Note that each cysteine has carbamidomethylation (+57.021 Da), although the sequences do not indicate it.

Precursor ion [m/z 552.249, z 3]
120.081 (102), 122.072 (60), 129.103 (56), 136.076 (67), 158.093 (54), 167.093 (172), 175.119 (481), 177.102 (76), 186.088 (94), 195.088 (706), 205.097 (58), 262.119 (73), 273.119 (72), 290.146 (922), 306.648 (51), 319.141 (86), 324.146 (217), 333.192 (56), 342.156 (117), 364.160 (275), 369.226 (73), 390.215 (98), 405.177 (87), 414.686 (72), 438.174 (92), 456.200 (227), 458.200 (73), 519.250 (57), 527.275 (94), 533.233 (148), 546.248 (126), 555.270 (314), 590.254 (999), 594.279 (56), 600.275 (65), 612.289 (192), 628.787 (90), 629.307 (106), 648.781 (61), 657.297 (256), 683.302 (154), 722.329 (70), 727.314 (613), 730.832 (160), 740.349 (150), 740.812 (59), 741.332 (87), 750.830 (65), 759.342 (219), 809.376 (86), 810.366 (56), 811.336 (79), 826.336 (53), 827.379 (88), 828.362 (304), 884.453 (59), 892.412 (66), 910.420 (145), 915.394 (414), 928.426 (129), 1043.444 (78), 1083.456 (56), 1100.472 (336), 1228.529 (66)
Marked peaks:
m/z 175.119: y(1) +R
m/z 290.146: y(2) +D
m/z 405.177: y(3) +D
m/z 533.233: y(4) +Q
m/z 590.254: y(5) +G
m/z 727.314: y(6) +H
m/z 364.160: y(6) 2+
m/z 828.362: y(7) +T
m/z 414.686: y(7) 2+
m/z 915.394: y(8) +S
m/z 458.200: y(8) 2+
m/z 1043.444: y(9) +Q
m/z 1100.472: y(10) +G
m/z 600.275: y(11) 2+ +V
m/z 628.787: y(12) 2+ +G
m/z 657.297: y(13) 2+ +G
m/z 730.832: y(14) 2+ +F
m/z 759.342: y(15) 2+ +G
m/z 195.088: b(2) +HG
m/z 342.156: b(3) +F
m/z 456.200: b(5) +GG
m/z 555.270: b(6) +V
m/z 612.289: b(7) +G
m/z 306.648: b(7) 2+
m/z 740.349: b(8) +Q
m/z 827.379: b(9) +S
m/z 928.426: b(10) +T
m/z 683.302: b(14) 2+
m/z 740.812: b(15) 2+ +D
m/z 158.093: y(1)-NH3
m/z 273.119: y(2)-NH3
m/z 811.336: y(7)-NH3
m/z 1083.456: y(10)-NH3
m/z 648.781: y(13)-NH3 2+
m/z 750.830: y(15)-NH3 2+
m/z 324.146: b(3)-H2O
m/z 594.279: b(7)-H2O
m/z 809.376: b(9)-H2O
m/z 910.420: b(10)-H2O
m/z 167.093: a(2)
m/z 527.275: a(6)
m/z 546.248: p-H2O 3+
m/z 177.102: internal GF-CO
m/z 186.088: internal GQ
m/z 205.097: internal GF
m/z 262.119: internal GFG
m/z 319.141: internal GFGG
m/z 438.174: internal HGQD
m/z 120.081: F immonium
Best match: HGFGGVGQSTHGQDDR
Confidence in the match: 0.99
Molecular formula: C67H99N25O25
Calculated monoisotopic mass: 1653.7244 Da
Backbone bonds with an ion: 15 of 15
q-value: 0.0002
From protein: Large ribosomal subunit protein uL3 (rplC, D8E061)
Protein positions: 123-138
Measured neutral mass: 1653.725 Da
Order not fixed by the main ion series: none

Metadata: Derived from Segatella baroniae B14. Proteolysis: trypsin. Run on Q Exactive HF, fragmented with HCD.